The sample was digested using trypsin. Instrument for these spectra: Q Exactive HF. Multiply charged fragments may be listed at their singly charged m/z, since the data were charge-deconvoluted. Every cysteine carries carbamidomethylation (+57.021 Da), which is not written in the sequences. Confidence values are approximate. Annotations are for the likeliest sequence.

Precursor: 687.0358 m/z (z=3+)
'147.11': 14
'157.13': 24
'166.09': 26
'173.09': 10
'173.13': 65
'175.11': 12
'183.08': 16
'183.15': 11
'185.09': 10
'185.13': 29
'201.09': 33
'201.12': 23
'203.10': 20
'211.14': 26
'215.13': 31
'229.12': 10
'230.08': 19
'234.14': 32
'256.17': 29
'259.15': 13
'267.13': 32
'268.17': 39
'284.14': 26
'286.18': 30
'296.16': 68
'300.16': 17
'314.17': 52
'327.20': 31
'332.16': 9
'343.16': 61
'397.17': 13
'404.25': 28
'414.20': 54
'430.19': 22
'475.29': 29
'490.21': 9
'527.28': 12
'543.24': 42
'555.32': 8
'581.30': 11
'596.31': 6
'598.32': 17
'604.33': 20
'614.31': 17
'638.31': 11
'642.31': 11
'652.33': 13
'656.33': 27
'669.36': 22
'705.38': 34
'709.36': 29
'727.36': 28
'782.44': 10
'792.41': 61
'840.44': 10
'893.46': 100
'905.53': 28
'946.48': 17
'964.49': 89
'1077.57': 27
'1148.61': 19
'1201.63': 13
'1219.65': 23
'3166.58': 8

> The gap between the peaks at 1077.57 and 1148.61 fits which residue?
Between the peaks lies a gap of 71.04, matching alanine (A), for which the residue mass is 71.04.

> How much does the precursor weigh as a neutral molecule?
In daltons, 2058.086, from (m/z − 1.00728) × 3.

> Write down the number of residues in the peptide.
21 residues.

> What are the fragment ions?
y1 +K: 147.11
y2 +S: 234.14
y4 +VA: 404.25
y5 +A: 475.29
y6 +E: 604.33
y7 +T: 705.38
y8 +S: 792.41
y9 +T: 893.46
y10 +A: 964.49
y11 +I: 1077.57
y12 +A: 1148.61
y13 +A: 1219.65
b2 +[+42.0106]-AS: 201.09
b3 +I: 314.17
b5 +ND: 543.24
b6 +L: 656.33
b7 +A: 727.36
b8 +I: 840.44
y10-H2O: 946.48
y13-H2O: 1201.63
b2-H2O: 183.08
b3-H2O: 296.16
b6-H2O: 638.31
b7-H2O: 709.36
a2: 173.09
a3: 286.18
int LA-CO: 157.13
int SI-CO: 173.13
int LA: 185.13
int SI: 201.12
int DL: 229.12
int ND: 230.08
int AIA: 256.17
int DLA: 300.16
int AIAA: 327.20
int IND: 343.16
int NDLA: 414.20
int SIND: 430.19

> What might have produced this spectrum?
[+42.0106]-ASINDLAIAAIATSTEAVASK (confidence 99%)

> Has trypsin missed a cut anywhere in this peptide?
None present.

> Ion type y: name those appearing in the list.
y1, y2, y4, y5, y6, y7, y8, y9, y10, y11, y12 and y13.